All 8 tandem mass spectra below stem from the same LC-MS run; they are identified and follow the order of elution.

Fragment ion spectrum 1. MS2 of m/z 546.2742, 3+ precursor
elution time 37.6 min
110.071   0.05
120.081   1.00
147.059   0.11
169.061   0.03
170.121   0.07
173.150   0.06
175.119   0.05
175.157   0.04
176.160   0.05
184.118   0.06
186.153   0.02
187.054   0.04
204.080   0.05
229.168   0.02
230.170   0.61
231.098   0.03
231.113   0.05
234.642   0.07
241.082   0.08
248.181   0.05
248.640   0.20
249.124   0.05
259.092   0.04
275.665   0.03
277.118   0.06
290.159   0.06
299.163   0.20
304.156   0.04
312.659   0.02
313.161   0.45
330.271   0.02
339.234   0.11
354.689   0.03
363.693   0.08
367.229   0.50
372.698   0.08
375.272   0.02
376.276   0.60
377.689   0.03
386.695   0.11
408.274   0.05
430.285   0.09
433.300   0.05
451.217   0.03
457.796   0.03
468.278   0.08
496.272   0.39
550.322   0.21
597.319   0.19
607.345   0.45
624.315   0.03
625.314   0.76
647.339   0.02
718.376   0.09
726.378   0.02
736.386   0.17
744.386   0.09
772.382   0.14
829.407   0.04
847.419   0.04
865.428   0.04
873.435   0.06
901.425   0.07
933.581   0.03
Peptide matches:
1. [+229.1629]-HEEFEEGC[+71.0371]K[+229.1629] [very likely, 90%]
Measured neutral mass: 1635.801 Da
Assignments:
y1+	376.28
y2+	550.32
y2++	275.67
y3+	607.35
y4+	736.39
y5+	865.43
b1+	367.23
b1++	184.12
b2+	496.27
b2++	248.64
b3+	625.31
b3++	313.16
b4+	772.38
b4++	386.70
b5+	901.43
b5++	451.22
y4-H2O+	718.38
y5-H2O+	847.42
b3-H2O++	304.16
b4-H2O++	377.69
a1+	339.23
a2+	468.28
a3+	597.32
a4+	744.39
a5+	873.44
EE-CO internal	231.10
EE-H2O internal	241.08
EF-CO internal	249.12
EE internal	259.09
EF internal	277.12
Imm-H	110.07
Imm-F	120.08
whole tag	230.17

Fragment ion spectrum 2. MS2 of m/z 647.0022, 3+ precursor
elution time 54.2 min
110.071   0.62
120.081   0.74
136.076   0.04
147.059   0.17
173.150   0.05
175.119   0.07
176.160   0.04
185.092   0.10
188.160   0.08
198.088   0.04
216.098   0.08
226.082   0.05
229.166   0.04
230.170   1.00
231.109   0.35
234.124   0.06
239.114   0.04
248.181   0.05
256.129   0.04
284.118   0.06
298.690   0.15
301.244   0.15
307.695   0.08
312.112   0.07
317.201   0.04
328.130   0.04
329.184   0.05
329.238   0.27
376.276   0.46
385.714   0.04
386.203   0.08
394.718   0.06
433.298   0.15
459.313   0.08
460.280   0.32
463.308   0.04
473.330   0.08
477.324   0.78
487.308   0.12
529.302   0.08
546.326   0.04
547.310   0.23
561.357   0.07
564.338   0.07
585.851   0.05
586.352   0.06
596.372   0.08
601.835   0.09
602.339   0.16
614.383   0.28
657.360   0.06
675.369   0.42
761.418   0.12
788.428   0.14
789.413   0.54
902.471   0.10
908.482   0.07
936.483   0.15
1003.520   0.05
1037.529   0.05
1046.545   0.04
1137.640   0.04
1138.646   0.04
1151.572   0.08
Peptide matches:
1. [+229.1629]-VMSQNFTNC[+71.0371]HTK[+229.1629] [very likely, 90%]
Measured neutral mass: 1937.985 Da
Assignments:
y1+	376.28
y2+	477.32
y3+	614.38
y3++	307.70
y4+	788.43
y4++	394.72
y5+	902.47
y6+	1003.52
b1+	329.24
b2+	460.28
b3+	547.31
b4+	675.37
b5+	789.41
b6+	936.48
b7+	1037.53
b8+	1151.57
y2-H2O+	459.31
y3-H2O+	596.37
y3-H2O++	298.69
y4-H2O++	385.71
y4-NH3++	386.20
b3-H2O+	529.30
b4-H2O+	657.36
a1+	301.24
a5+	761.42
a6+	908.48
SQ-H2O internal	198.09
SQ internal	216.10
HT internal	239.11
C[+71.0371]H-CO internal	284.12
C[+71.0371]H internal	312.11
Imm-H	110.07
Imm-F	120.08
whole tag	230.17

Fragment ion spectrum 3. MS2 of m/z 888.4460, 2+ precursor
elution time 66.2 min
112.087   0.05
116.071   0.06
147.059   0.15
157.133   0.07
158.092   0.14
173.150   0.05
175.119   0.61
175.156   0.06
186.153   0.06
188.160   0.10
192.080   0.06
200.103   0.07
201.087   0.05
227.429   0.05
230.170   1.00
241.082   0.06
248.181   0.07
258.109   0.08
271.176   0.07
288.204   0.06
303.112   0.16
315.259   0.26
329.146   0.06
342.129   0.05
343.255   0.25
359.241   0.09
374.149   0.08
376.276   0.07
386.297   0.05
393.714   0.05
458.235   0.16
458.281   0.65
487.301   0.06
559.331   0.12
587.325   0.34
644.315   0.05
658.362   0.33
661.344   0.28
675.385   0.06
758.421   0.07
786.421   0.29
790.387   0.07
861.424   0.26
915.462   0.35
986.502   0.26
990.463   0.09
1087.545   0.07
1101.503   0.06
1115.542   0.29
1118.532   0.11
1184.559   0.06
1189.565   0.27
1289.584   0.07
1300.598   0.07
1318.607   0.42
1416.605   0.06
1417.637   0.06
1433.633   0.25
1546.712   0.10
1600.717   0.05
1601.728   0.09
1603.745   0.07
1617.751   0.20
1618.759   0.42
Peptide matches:
1. [+229.1629]-LDEAQEAEC[+71.0371]QALR [very likely, 90%]
Measured neutral mass: 1774.877 Da
Assignments:
y1+	175.12
y2+	288.20
y3+	359.24
y4+	487.30
y5+	661.34
y6+	790.39
y7+	861.42
y8+	990.46
y9+	1118.53
y10+	1189.57
y11+	1318.61
y12+	1433.63
b1+	343.26
b2+	458.28
b3+	587.33
b4+	658.36
b5+	786.42
b6+	915.46
b7+	986.50
b8+	1115.54
b9+	1289.58
b10+	1417.64
y1-NH3+	158.09
y2-NH3+	271.18
y5-NH3+	644.32
y9-NH3+	1101.50
y11-H2O+	1300.60
y12-NH3+	1416.61
a1+	315.26
a3+	559.33
a5+	758.42
a8+	1087.55
AQ internal	200.10
EA internal	201.09
QE internal	258.11
C[+71.0371]Q internal	303.11
EAQ internal	329.15
C[+71.0371]QA internal	374.15
Imm-R-NH3	112.09
whole tag	230.17

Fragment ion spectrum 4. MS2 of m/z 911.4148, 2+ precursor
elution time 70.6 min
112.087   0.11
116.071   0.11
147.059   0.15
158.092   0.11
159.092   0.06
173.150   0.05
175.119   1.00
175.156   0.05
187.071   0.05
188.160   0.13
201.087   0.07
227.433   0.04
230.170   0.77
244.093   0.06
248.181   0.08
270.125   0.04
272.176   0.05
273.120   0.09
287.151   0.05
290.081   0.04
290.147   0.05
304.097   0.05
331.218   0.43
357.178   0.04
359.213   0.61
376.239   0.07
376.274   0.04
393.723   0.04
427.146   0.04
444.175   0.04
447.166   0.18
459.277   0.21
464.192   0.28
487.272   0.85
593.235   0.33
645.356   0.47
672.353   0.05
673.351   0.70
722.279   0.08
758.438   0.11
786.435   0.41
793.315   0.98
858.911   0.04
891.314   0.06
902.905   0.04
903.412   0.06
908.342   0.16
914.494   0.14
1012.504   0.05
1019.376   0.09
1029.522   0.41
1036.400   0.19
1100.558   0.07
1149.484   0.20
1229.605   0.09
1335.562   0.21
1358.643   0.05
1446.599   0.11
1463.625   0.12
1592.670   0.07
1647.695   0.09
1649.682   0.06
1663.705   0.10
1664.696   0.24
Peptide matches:
1. [+229.1629]-EQWIQDAEEC[+71.0371]DR [very likely, 90%]
Measured neutral mass: 1820.815 Da
Assignments:
y1+	175.12
y2+	290.15
y3+	464.19
y4+	593.24
y5+	722.28
y6+	793.32
y7+	908.34
y8+	1036.40
y9+	1149.48
y10+	1335.56
y11+	1463.63
b1+	359.21
b2+	487.27
b3+	673.35
b4+	786.44
b5+	914.49
b6+	1029.52
b7+	1100.56
b8+	1229.61
b9+	1358.64
y1-NH3+	158.09
y2-NH3+	273.12
y3-NH3+	447.17
y7-NH3+	891.31
y8-NH3+	1019.38
y11-NH3+	1446.60
a1+	331.22
a2+	459.28
a3+	645.36
a4+	758.44
parent-NH3++	902.91
DA internal	187.07
AE internal	201.09
QD internal	244.09
C[+71.0371]D internal	290.08
EC[+71.0371] internal	304.10
IQD internal	357.18
QDAE internal	444.18
Imm-R-NH3	112.09
Imm-W	159.09
whole tag	230.17
parent-NH3++ isotope	903.41

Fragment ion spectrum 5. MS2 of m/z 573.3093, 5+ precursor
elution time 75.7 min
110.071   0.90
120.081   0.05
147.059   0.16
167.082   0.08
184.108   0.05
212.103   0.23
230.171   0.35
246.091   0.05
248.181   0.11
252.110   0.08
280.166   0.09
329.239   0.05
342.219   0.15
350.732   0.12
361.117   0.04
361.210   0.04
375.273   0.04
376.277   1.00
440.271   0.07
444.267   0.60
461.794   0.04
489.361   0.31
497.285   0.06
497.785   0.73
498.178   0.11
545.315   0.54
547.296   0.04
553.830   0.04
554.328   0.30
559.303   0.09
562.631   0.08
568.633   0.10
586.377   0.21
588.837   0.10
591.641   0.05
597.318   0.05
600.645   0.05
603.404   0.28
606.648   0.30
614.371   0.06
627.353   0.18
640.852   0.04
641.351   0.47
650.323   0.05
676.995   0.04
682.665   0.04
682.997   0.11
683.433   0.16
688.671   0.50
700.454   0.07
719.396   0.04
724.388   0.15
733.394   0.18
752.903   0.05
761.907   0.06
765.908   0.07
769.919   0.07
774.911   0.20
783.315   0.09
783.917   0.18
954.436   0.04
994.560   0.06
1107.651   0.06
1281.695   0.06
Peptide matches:
1. [+229.1629]-K[+229.1629]YEDIC[+71.0371]PSTHNMDVPNIK[+229.1629] [very likely, 90%]
Measured neutral mass: 2861.510 Da
Assignments:
y1+	376.28
y2+	489.36
y3+	603.40
y4+	700.45
y4++	350.73
b3++	440.27
b4+	994.56
b4++	497.79
b5+	1107.65
b5++	554.33
b6+	1281.70
b6++	641.35
b8++	733.39
b9++	783.92
b10+++	568.63
b11+++	606.65
b12+++	650.32
b13+++	688.67
y3-NH3+	586.38
y4-NH3+	683.43
y4-NH3++	342.22
b8-H2O++	724.39
b9-H2O++	774.91
PN-CO internal	184.11
PN internal	212.10
NM internal	246.09
HN internal	252.11
NMD internal	361.12
HNMD internal	498.18
Imm-H	110.07
whole tag	230.17

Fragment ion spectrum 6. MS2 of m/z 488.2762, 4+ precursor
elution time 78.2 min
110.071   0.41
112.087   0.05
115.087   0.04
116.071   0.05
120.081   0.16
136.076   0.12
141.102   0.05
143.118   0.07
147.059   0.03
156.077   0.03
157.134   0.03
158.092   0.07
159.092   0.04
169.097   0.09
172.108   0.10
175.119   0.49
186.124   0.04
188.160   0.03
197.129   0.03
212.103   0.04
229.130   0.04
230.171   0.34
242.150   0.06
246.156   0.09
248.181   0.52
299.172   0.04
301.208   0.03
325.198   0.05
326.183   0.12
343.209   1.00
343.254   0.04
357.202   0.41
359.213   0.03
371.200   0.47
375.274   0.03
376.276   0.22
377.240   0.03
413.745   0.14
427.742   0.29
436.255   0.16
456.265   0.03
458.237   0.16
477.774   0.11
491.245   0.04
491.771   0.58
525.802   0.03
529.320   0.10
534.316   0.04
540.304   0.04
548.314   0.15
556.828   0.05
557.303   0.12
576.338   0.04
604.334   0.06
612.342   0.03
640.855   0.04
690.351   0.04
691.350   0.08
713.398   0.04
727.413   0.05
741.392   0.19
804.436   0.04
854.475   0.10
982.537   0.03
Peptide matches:
1. [+229.1629]-C[+71.0371]SIHLQLQGLVDPAR [very likely, 90%]
Measured neutral mass: 1949.076 Da
Assignments:
y1+	175.12
y2+	246.16
y3+	343.21
y3++	172.11
y4+	458.24
y5+	557.30
y7+	727.41
b2+	491.25
b3+	604.33
b4+	741.39
b4++	371.20
b5+	854.48
b5++	427.74
b6+	982.54
b6++	491.77
b7++	548.31
b8++	612.34
b9++	640.86
b12++	804.44
y1-NH3+	158.09
y2-NH3+	229.13
y3-H2O+	325.20
y3-NH3+	326.18
a3+	576.34
a4+	713.40
PA-CO internal	141.10
PA internal	169.10
LQ internal	242.15
LQG internal	299.17
Imm-H	110.07
Imm-R-NH3	112.09
whole tag	230.17

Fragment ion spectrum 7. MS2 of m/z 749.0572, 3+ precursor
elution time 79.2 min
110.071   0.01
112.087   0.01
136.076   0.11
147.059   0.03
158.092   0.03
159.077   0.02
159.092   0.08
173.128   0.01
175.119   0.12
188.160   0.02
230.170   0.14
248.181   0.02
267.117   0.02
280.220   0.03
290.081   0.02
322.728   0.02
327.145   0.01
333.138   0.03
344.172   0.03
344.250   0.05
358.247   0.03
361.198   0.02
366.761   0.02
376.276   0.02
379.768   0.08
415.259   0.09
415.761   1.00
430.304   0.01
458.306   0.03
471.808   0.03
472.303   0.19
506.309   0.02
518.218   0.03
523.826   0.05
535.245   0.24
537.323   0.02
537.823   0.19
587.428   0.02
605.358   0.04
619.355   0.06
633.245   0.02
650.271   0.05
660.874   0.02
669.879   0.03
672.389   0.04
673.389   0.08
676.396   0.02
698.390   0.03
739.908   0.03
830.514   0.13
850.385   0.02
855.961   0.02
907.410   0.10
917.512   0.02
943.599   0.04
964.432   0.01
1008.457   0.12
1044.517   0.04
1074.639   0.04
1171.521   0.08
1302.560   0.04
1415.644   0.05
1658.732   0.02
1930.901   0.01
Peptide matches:
1. [+229.1629]-K[+229.1629]GADIMYTGTVDC[+71.0371]WR [very likely, 90%]
Measured neutral mass: 2244.150 Da
Assignments:
y1+	175.12
y2+	361.20
y3+	535.25
y4+	650.27
y6+	850.39
y7+	907.41
y8+	1008.46
y9+	1171.52
y10+	1302.56
y11+	1415.64
y14+	1658.73
b1+	587.43
b2++	322.73
b3++	358.25
b4+	830.51
b4++	415.76
b5+	943.60
b5++	472.30
b6+	1074.64
b6++	537.82
b7++	619.36
b8++	669.88
b9++	698.39
b12++	855.96
y1-NH3+	158.09
y2-NH3+	344.17
y3-NH3+	518.22
y4-NH3+	633.25
b8-H2O++	660.87
b10-H2O++	739.91
TG internal	159.08
DC[+71.0371] internal	290.08
Imm-R-NH3	112.09
Imm-Y	136.08
Imm-W	159.09
whole tag	230.17

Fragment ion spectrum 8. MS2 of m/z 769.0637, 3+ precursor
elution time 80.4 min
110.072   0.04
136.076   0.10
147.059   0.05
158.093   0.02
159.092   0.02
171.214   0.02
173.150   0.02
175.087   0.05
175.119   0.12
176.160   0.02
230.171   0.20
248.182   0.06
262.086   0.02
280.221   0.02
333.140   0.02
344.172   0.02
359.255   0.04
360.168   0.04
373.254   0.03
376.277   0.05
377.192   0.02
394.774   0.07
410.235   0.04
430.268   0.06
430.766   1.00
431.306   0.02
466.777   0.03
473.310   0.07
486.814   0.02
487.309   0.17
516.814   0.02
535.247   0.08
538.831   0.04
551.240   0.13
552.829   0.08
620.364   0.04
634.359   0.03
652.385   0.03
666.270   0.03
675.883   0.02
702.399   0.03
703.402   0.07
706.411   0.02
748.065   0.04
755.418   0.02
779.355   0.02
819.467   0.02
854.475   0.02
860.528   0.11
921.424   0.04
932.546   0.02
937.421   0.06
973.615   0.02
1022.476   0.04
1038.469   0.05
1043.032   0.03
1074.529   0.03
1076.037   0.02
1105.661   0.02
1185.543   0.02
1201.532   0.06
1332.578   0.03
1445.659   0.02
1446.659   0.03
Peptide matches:
1. [+229.1629]-K[+229.1629]GTDIMYTGTLDC[+71.0371]W[+15.9949]R [very likely, 90%]
Measured neutral mass: 2304.169 Da
Assignments:
y1+	175.12
y2+	377.19
y3+	551.24
y4+	666.27
y5+	779.36
y7+	937.42
y8+	1038.47
y9+	1201.53
y10+	1332.58
y11+	1445.66
b3++	373.25
b4+	860.53
b4++	430.77
b5+	973.62
b5++	487.31
b6++	552.83
b7++	634.36
y1-NH3+	158.09
y2-NH3+	360.17
b8-H2O++	675.88
Imm-Y	136.08
Imm-W	159.09
whole tag	230.17
y11+ isotope	1446.66

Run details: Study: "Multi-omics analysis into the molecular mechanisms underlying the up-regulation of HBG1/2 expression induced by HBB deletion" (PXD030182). Material from Homo sapiens was analysed. The study asks how homozygous knockout of HBB in the human erythroid progenitor cell line HUDEP2 leads to up-regulation of HBG1/2 (fetal globin). Wild-type and HBB-knockout cells (three biological replicates each) were compared by ATAC-seq, RNA-seq, TMT-labelled proteomics and TiO2-enriched phosphoproteomics. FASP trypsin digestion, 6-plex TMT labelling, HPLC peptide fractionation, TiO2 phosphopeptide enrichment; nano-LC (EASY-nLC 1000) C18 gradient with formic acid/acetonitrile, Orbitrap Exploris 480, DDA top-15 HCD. Sample conditions: strain: HUDEP2; material: cells; mixed conditions: wild type and HBB knockout. Protease used: trypsin. Fragmented using HCD.